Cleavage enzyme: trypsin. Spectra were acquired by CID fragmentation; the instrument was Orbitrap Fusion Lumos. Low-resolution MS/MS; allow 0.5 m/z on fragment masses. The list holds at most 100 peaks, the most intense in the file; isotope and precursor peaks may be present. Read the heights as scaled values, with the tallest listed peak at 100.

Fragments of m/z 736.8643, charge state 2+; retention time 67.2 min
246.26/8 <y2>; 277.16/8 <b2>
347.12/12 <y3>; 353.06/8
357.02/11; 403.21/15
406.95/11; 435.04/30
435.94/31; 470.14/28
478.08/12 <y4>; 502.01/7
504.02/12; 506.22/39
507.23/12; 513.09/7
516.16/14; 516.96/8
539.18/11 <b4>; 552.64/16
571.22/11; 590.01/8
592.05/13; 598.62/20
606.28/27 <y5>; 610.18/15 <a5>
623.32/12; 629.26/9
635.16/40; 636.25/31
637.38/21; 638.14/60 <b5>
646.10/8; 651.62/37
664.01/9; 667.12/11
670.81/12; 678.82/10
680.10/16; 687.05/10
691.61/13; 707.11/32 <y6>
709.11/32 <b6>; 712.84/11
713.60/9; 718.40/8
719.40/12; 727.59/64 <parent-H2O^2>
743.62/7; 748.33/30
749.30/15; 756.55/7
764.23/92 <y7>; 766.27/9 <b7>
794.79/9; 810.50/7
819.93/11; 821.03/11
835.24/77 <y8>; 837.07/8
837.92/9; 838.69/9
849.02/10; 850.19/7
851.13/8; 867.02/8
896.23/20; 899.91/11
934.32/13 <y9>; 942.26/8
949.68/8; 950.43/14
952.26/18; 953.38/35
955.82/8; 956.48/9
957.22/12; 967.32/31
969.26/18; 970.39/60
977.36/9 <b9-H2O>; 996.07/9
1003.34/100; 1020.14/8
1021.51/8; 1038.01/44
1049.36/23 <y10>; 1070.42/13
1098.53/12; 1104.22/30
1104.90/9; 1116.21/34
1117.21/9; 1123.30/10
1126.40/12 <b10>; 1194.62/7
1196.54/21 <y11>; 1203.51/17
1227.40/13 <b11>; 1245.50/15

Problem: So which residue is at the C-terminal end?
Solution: Arginine, written R.

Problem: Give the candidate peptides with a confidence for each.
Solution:
1. LYFDVAGTQMTAR	high, 99%

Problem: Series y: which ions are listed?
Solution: y2, y3, y4, y5, y6, y7, y8, y9, y10 and y11.

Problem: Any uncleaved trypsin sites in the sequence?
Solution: None present.

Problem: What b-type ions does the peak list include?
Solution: b2, b4, b5, b6, b7, b10 and b11.

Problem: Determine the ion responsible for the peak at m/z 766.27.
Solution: The peak at m/z 766.27 comes from b7, that is, the first 7 residues (LYFDVAG), charge 1+.